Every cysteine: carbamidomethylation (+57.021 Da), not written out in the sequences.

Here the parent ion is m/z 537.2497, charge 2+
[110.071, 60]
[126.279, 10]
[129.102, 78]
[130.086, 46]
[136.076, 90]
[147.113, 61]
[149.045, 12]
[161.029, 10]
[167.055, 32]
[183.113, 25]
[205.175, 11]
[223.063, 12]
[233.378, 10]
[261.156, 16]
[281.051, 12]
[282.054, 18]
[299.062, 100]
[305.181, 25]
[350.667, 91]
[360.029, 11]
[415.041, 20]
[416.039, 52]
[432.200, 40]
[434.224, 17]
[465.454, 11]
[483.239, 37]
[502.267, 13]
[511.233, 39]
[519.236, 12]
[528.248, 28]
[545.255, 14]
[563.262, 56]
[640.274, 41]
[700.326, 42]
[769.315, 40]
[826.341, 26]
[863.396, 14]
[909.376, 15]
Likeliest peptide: [Gln->pyro-Glu]-QVYHEEGTK
Confidence: 99%
Lower-ranked matches: nothing close
Modified residues: cyclisation to pyroglutamate on the N-terminus
Theoretical neutral mass: 1072.4825 Da
Matched intensity: 71%
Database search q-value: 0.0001
Source protein: Uncharacterized mitochondrial carrier YPR011C (YPR011C, Q12251)
Residues: 69-77
Protein's organism: Saccharomyces cerevisiae
Neutral mass: 1072.485 Da
Residues the ladder does not order: Q1-V2
Interpreted peaks:
ion	m/z
immonium H	110.071
y1-H2O	129.102
y1-NH3	130.086
immonium Y	136.076
y1	147.113
a2	183.113
y3	305.181
y6^2	350.667
y7^2	432.200
y4	434.224
a4	483.239
b4	511.233
precursor-H2O^2	528.248
y5-H2O	545.255
y5	563.262
b5	640.274
y6	700.326
b6	769.315
b7	826.341
y7	863.396
b8-H2O	909.376

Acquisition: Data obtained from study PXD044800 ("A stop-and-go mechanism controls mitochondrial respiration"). Taxon: Saccharomyces cerevisiae. Recorded for this sample: material: mitochondria. The digesting enzyme was trypsin. Acquisition was done on Orbitrap Exploris 480.